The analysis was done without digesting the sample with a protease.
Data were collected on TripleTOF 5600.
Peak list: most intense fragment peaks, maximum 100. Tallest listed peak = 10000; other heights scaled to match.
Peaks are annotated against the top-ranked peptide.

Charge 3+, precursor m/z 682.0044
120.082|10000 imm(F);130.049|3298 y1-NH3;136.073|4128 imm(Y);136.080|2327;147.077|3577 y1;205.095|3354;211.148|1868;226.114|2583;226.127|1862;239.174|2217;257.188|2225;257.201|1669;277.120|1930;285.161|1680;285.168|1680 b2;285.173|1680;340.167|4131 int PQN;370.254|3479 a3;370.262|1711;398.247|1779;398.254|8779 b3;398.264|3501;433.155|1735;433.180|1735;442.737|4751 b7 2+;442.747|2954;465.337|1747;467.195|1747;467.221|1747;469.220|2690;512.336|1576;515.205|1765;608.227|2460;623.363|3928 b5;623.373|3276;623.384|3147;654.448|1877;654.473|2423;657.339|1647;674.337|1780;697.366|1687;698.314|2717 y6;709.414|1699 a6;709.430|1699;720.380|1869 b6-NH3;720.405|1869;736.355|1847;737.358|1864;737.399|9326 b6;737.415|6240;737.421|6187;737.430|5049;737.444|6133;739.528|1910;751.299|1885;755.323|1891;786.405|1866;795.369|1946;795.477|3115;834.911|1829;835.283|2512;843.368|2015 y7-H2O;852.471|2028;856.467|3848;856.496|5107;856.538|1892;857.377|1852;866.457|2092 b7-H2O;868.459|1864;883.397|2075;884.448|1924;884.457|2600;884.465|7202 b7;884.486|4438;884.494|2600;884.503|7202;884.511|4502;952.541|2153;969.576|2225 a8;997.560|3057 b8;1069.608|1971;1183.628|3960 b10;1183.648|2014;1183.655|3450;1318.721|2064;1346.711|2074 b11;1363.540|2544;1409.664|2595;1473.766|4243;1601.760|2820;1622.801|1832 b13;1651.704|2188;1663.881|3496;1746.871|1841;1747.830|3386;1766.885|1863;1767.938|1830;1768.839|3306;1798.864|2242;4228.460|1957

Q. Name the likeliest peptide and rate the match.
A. RQIPQNFIADYFETSSQ - 0.99

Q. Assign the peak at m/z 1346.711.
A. m/z 1346.711 = b11; the first 11 residues (RQIPQNFIADY), charge 1+.

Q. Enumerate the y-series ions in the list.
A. y1 and y6.

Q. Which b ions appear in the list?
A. b2, b3, b5, b6, b7, b8, b10, b11 and b13.